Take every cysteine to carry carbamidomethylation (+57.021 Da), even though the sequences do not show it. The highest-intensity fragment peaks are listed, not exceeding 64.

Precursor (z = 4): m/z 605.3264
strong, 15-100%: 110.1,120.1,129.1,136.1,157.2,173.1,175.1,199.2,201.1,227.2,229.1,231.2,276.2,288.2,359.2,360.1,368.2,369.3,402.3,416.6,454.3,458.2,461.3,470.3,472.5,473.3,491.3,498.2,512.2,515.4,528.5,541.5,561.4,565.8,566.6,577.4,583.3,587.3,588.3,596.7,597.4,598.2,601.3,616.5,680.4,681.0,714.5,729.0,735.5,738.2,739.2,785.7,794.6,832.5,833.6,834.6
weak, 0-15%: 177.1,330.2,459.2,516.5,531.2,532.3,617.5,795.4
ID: SIATVEMVIDGATGQLPHKTPPR (prob. 0.99)
PTMs: none
Precursor mass error: +1.2 ppm
Bonds covered: 10 of 22
Protein: Titin (Ttn, A2ASS6)
Position in protein: 233-255
Species: Mus musculus
Neutral mass: 2417.276 Da
Ions assigned:
y1 175.1
y3 369.3
y4 470.3
y6 735.5
y6++ 368.2
y7 832.5
y11++ 616.5
y13++ 680.4
y14++ 738.2
y15++ 794.6
b2 201.1
y1-H2O 157.2
b6-H2O 583.3
a2 173.1
b5-H2O or y13+++ 454.3
imm. H 110.1
y7 iso1 833.6

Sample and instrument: The sample was sourced from Mus musculus. The protein sample was treated with trypsin for digestion. Fragment masses are of low resolution, good to about 0.5 m/z.